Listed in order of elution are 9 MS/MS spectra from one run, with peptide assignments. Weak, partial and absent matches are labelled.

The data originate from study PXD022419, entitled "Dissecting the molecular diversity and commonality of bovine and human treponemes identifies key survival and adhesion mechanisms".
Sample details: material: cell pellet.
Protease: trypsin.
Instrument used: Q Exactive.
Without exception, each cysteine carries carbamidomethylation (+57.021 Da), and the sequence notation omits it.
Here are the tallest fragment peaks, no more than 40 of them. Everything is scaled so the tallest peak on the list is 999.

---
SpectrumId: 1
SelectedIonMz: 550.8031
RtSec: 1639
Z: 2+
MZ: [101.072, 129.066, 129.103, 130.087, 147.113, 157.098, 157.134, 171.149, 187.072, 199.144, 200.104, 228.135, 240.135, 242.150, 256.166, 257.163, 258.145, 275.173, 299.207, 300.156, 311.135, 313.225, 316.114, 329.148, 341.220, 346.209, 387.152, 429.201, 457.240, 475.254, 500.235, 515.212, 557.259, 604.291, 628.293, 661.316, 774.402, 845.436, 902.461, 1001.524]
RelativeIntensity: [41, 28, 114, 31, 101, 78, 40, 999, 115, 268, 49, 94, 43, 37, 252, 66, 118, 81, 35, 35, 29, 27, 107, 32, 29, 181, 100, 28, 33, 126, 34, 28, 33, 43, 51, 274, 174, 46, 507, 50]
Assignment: VVGALGEEAQK (prob. 0.99)
Ions assigned: 147.11 -> y1, 275.17 -> y2, 346.21 -> y3, 475.25 -> y4, 604.29 -> y5, 661.32 -> y6, 774.40 -> y7, 845.44 -> y8, 902.46 -> y9, 1001.52 -> y10, 199.14 -> b2, 256.17 -> b3, 129.10 -> y1-18, 130.09 -> y1-17, 257.16 -> y2-18, 258.15 -> y2-17, 457.24 -> y4-18, 171.15 -> a2, 129.07 -> int GA, 157.10 -> int VG, 187.07 -> int GE, 200.10 -> int AQ, 228.14 -> int VGA, 242.15 -> int GAL, 300.16 -> int LGE, 311.14 -> int EAQ-18, 316.11 -> int GEE, 329.15 -> int EAQ, 341.22 -> int VGAL, 387.15 -> int GEEA, 429.20 -> int LGEE, 101.07 -> imm. Q

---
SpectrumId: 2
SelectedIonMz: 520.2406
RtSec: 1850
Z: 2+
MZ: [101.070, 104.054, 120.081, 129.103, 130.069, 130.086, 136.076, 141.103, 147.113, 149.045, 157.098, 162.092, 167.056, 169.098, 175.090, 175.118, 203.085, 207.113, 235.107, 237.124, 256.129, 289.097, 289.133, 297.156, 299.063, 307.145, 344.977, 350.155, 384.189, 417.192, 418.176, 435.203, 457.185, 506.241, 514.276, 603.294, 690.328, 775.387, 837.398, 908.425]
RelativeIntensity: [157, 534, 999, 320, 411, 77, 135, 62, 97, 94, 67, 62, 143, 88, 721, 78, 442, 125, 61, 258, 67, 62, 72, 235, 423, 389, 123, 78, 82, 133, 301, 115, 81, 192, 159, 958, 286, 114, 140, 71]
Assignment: MAFSPAQCK (prob. 0.99)
Ions assigned: 147.11 -> y1, 307.15 -> y2, 435.20 -> y3, 506.24 -> y4, 603.29 -> y5, 690.33 -> y6, 837.40 -> y7, 908.43 -> y8, 203.09 -> b2, 350.16 -> b3, 129.10 -> y1-18, 130.09 -> y1-17, 289.13 -> y2-18, 417.19 -> y3-18, 418.18 -> y3-17, 175.09 -> a2, 141.10 -> int PA-28, 169.10 -> int PA, 207.11 -> int FS-28, 235.11 -> int FS, 256.13 -> int SPA, 289.10 -> int QC, 297.16 -> int PAQ, 384.19 -> int SPAQ, 457.19 -> int PAQC, 101.07 -> imm. Q, 104.05 -> imm. M, 120.08 -> imm. F

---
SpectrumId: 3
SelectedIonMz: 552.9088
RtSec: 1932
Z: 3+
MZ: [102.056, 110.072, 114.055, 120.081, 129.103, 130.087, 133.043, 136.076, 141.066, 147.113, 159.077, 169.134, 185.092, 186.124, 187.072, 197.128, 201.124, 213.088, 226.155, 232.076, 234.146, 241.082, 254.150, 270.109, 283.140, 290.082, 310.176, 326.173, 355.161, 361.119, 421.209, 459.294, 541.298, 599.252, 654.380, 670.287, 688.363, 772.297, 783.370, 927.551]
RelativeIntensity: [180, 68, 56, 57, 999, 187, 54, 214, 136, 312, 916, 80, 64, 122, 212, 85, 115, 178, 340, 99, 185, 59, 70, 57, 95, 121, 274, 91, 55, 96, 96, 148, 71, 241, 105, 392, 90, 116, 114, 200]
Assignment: DADGKEEEIACEYK (prob. 0.90)
Ions assigned: 147.11 -> y1, 310.18 -> y2, 599.25 -> y4, 670.29 -> y5, 783.37 -> y6, 187.07 -> b2, 129.10 -> y1-18, 130.09 -> y1-17, 421.21 -> y3-18, 159.08 -> a2, 186.12 -> int GK, 232.08 -> int AC, 290.08 -> int CE, 361.12 -> int ACE, 102.06 -> imm. E, 133.04 -> imm. C(cam), 136.08 -> imm. Y

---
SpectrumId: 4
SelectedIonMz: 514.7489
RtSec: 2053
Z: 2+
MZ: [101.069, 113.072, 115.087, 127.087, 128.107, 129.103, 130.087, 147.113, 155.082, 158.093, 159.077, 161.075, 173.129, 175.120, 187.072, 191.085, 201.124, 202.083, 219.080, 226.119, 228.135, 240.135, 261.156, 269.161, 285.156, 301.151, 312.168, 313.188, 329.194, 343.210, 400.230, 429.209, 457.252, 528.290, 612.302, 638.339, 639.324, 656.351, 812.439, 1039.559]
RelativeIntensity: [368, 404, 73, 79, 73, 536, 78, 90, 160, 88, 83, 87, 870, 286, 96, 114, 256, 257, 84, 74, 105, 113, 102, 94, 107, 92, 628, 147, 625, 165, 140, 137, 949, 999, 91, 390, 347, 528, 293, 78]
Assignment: M[Oxidation]AMTAFVNK (prob. 0.65) or MAM[Oxidation]TAFVNK (prob. 0.25)
Localization is not certain.
Ions assigned (best match): 147.11 -> y1, 261.16 -> y2, 219.08 -> b2, 129.10 -> y1-18, 130.09 -> y1-17, 155.08 -> b2-64, 191.09 -> a2
Probable second peptide in the scan: TVSNVGAVGVQAGAPGR, charge 3, m/z 513.95; its peaks: 175.12 -> y1, 201.12 -> b2, 329.19 -> y3, 400.23 -> y4, 457.25 -> y5, 528.29 -> y6, 656.35 -> y7, 812.44 -> y9, 1039.56 -> y12

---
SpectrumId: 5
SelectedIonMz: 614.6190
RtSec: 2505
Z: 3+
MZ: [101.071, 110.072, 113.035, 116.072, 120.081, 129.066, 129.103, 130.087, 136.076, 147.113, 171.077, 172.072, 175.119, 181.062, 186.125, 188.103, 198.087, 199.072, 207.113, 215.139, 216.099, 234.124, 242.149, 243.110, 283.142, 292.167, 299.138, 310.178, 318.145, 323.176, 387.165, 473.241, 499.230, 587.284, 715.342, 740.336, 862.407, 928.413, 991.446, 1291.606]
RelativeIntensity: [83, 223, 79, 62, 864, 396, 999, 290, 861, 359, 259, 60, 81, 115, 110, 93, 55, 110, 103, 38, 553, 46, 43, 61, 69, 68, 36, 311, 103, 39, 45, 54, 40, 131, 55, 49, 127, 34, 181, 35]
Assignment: TNFSTDGKEFQNYYK (prob. 0.99)
Ions assigned: 147.11 -> y1, 310.18 -> y2, 473.24 -> y3, 587.28 -> y4, 715.34 -> y5, 862.41 -> y6, 991.45 -> y7, 1291.61 -> y10, 740.34 -> y12^2+, 216.10 -> b2, 129.10 -> y1-18, 130.09 -> y1-17, 292.17 -> y2-18, 198.09 -> b2-18, 199.07 -> b2-17, 188.10 -> a2, 186.13 -> int GK, 243.11 -> int QN, 101.07 -> imm. Q, 120.08 -> imm. F, 136.08 -> imm. Y

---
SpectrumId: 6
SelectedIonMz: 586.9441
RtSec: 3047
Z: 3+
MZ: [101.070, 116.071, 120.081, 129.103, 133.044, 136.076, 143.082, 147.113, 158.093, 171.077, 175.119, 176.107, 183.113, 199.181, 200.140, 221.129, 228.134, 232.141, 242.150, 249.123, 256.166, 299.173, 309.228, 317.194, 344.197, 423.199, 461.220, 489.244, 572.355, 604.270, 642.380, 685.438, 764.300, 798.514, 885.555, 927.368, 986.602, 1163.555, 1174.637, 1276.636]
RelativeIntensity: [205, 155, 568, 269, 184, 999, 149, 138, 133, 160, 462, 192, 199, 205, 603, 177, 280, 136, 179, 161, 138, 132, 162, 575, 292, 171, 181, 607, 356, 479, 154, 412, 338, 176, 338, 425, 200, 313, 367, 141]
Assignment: FTILQTQYCDGDAAR (prob. 0.99)
Ions assigned: 175.12 -> y1, 317.19 -> y3, 489.24 -> y5, 604.27 -> y6, 764.30 -> y7, 927.37 -> y8, 249.12 -> b2, 158.09 -> y1-17, 344.20 -> b3-18, 221.13 -> a2, 143.08 -> int AA, 242.15 -> int LQ, 101.07 -> imm. Q, 120.08 -> imm. F, 133.04 -> imm. C(cam), 136.08 -> imm. Y

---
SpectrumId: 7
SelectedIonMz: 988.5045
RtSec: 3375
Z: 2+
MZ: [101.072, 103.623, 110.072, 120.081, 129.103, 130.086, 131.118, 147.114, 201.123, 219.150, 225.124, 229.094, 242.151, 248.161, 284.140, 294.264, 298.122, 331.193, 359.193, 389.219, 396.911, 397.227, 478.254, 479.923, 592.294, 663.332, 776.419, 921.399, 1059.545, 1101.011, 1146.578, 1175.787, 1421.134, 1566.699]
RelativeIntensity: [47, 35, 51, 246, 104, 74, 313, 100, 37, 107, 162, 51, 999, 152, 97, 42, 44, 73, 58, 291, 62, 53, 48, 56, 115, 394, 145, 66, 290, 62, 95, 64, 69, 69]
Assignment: IQFVNNNSPWLANTETK (prob. 0.99)
Ions assigned: 147.11 -> y1, 248.16 -> y2, 478.25 -> y4, 592.29 -> y5, 663.33 -> y6, 776.42 -> y7, 1059.55 -> y9, 1146.58 -> y10, 242.15 -> b2, 389.22 -> b3, 129.10 -> y1-18, 130.09 -> y1-17, 359.19 -> y3-18, 225.12 -> b2-17, 229.09 -> int NN, 284.14 -> int PW, 397.23 -> int PWL, 101.07 -> imm. Q, 120.08 -> imm. F

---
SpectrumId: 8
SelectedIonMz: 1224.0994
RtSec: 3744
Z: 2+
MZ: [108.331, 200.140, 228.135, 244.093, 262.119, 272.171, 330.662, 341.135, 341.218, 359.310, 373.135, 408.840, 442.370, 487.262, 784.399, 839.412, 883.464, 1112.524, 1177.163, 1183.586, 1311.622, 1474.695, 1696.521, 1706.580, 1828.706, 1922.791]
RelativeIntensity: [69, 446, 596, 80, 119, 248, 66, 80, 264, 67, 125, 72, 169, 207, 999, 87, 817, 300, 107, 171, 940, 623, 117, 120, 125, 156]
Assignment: NILFNEELYGAAGGDVPAETNPR (prob. 0.90)
Ions assigned: 272.17 -> y2, 487.26 -> y4, 784.40 -> y7, 883.46 -> y8, 1112.52 -> y11, 1183.59 -> y12, 1311.62 -> y14, 1474.70 -> y15, 228.14 -> b2, 341.22 -> b3, 200.14 -> a2, 244.09 -> int NE, 262.12 -> int FN, 373.14 -> int NEE

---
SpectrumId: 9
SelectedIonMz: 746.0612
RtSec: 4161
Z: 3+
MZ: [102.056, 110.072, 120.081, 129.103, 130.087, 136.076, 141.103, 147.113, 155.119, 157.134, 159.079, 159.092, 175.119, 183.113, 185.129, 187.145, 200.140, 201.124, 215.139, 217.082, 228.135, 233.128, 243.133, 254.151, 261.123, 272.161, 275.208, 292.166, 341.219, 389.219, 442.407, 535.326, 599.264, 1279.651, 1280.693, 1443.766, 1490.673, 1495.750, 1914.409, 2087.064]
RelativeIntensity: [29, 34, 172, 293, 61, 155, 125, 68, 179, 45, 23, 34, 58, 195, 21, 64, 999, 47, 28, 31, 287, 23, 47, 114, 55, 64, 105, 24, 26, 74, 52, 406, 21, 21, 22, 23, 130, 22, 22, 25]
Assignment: NIISAIESEFNQQNIPYKK (prob. 0.90)
Ions assigned: 147.11 -> y1, 275.21 -> y2, 535.33 -> y4, 1495.75 -> y12, 228.14 -> b2, 341.22 -> b3, 129.10 -> y1-18, 130.09 -> y1-17, 200.14 -> a2, 157.13 -> int AI-28, 159.08 -> int SA, 183.11 -> int IS-18, 185.13 -> int AI, 201.12 -> int IS, 215.14 -> int IE-28, 217.08 -> int ES, 233.13 -> int PY-28, 243.13 -> int IE, 254.15 -> int ISA-18, 261.12 -> int PY, 272.16 -> int ISA, 292.17 -> int YK, 389.22 -> int PYK, 102.06 -> imm. E, 120.08 -> imm. F, 136.08 -> imm. Y